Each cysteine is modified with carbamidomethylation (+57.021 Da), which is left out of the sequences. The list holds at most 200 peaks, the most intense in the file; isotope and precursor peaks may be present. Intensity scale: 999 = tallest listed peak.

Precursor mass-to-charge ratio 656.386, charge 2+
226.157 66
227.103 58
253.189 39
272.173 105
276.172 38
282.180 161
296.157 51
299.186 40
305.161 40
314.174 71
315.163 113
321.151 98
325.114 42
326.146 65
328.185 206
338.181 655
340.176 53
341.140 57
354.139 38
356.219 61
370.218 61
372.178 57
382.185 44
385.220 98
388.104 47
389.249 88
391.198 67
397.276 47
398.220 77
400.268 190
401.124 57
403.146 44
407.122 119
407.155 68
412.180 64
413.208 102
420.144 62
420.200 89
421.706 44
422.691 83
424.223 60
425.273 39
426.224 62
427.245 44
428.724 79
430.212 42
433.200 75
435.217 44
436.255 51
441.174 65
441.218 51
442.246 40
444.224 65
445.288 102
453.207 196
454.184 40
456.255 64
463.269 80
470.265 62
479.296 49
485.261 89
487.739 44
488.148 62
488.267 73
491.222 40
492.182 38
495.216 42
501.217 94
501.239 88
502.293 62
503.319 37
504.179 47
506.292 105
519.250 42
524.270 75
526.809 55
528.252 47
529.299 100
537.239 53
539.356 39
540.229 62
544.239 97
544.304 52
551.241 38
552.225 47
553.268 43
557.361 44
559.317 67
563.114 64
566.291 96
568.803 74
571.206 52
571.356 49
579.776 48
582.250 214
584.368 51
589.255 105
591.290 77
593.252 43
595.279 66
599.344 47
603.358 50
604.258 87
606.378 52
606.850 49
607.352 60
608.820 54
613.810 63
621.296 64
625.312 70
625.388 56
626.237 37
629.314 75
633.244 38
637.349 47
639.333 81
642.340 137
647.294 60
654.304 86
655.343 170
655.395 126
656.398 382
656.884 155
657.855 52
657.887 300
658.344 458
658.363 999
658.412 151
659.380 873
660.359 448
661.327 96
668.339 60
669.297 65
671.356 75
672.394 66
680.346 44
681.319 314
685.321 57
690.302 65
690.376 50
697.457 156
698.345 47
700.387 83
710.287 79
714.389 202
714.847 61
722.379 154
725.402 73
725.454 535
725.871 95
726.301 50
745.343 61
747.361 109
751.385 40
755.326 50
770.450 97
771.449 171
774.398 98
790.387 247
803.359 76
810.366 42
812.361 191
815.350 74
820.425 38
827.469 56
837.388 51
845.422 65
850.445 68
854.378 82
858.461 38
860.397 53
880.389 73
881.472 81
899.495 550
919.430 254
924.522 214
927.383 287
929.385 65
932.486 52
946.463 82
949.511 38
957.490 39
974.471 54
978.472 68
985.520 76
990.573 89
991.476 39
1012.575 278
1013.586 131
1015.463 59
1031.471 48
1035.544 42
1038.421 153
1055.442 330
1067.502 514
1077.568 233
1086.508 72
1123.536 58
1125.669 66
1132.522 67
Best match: VSLLEEQIKPR
Chance of being right: 0.90
Modified residues: none | Elemental formula: C58H102N16O18 | Theoretical neutral mass: 1310.7558 Da | Share of listed intensity explained: 9% | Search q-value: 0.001
Ion assignments:
ion	m/z
y2 +PR	272.173
y3 +K	400.268
y6 +EQI	770.450
y7 +E	899.495
y8 +L	1012.575
y9 +L	1125.669
y10 2+ +S	606.850
b6	671.356
y7-H2O	881.472
b3-H2O	282.180
y10 2+ isotope	607.352
y8 isotope	1013.586

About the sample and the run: Species of origin: Arabidopsis thaliana. The sample was digested using trypsin. Mass spectrometer used: maXis.